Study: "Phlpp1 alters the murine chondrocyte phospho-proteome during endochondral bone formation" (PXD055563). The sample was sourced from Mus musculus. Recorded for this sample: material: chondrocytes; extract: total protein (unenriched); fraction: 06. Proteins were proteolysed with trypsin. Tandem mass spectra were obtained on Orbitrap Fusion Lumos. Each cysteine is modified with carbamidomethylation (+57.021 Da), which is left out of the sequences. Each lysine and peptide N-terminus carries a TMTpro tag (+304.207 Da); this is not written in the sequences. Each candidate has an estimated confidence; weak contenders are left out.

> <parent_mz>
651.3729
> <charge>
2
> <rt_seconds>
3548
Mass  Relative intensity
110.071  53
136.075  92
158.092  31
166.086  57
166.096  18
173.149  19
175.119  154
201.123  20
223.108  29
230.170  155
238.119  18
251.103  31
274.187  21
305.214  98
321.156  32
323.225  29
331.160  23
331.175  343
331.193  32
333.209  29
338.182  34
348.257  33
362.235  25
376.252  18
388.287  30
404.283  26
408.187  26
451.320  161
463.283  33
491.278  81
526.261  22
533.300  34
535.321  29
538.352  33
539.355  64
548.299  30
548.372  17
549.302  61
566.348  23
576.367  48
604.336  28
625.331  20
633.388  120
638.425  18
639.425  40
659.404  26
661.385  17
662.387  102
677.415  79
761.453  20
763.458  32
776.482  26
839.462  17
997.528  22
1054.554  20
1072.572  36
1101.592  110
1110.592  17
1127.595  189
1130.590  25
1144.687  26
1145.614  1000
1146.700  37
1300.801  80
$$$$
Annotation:
y1+ +R 175.119
y2+ +Y 338.182
y4+ +TS 526.261
y5+ +V 625.331
y7+ +LT 839.462
b1+ +G 362.235
b2+ +T 463.283
b3+ +L 576.367
b4+ +T 677.415
b5+ +V 776.482
y1-NH3+ 158.092
y2-NH3+ 321.156
y3-NH3+ 408.187
b4-H2O+ 659.404
a3+ 548.372
immonium Y 136.075
intact tag 305.214
Proposed sequence: GTLTVTSYR
Confidence in the match: 0.99
Other candidates: none in contention
Modifications: only the fixed ones; Calculated mass: 1300.7312 Da; Precursor mass error: +0.1 ppm; Backbone bonds with an ion: 7 of 8; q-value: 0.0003; From protein: Phosphatidylinositol-3,5-bisphosphate 3-phosphatase MTMR2 (Mtmr2, Q9Z2D1); Species: Mus musculus; Precursor neutral mass: 1300.731 Da